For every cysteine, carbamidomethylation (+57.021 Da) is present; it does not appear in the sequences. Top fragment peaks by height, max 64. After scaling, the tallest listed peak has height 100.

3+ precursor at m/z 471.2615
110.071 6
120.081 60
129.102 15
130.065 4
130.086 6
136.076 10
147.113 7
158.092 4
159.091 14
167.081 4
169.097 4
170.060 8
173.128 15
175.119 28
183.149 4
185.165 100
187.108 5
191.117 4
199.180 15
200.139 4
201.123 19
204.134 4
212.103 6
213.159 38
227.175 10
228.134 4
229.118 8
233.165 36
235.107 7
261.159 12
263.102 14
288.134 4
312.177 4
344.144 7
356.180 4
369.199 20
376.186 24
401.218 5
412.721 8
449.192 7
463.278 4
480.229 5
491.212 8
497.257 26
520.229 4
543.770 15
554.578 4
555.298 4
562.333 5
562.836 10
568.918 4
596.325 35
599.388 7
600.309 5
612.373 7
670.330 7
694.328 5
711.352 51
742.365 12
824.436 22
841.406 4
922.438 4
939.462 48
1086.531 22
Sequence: LVIFDIDVQGHR (prob. 0.99)
Theoretical neutral mass: 1410.7619 Da; Precursor mass error: +0.5 ppm; Matched intensity: 75%; Order not fixed by the main ion series: L1-V2
Peaks accounted for:
| m/z | ion |
|---|---|
| 185.165 | a2 |
| 120.081 | Imm-F |
| 711.352 | y6 |
| 939.462 | y8 |
| 213.159 | b2 |
| 233.165 | IF-CO internal |
| 596.325 | y5 |
| 175.119 | y1 |
| 497.257 | y4 |
| 376.186 | IFD internal |
| 824.436 | y7 |
| 1086.531 | y9 |
| 369.199 | y3 |
| 201.123 | DI-CO internal |
| 543.770 | y9²⁺ |
| 263.102 | FD internal |
| 261.159 | IF internal |
| 229.118 | DI internal |
| 412.721 | y7²⁺ |
| 491.212 | FDID internal |
| 235.107 | FD-CO internal |
| 344.144 | DID internal |
| 110.071 | Imm-H |
| 480.229 | y4-NH3 |
| 600.309 | y10²⁺ |
| 694.328 | y6-NH3 |
| 228.134 | VQ internal |
| 356.180 | y6²⁺ |
| 922.438 | y8-NH3 |
| 312.177 | y2 |
| 200.139 | VQ-CO internal |
| 158.092 | y1-NH3 |

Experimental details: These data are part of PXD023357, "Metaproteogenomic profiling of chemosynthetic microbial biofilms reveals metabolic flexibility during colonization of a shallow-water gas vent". The sample: organism: microbial mat metagenome (Epsilon- and Gammaproteobacteria); material: filamentous microbial biofilm; setting: shallow-water marine gas vent, about 3 m depth; extract: total protein, Laemmli buffer and urea, in-gel trypsin digest; method: label-free nanoLC-MS/MS, C18, Q Exactive HF, data-dependent acquisition. The protease used was trypsin.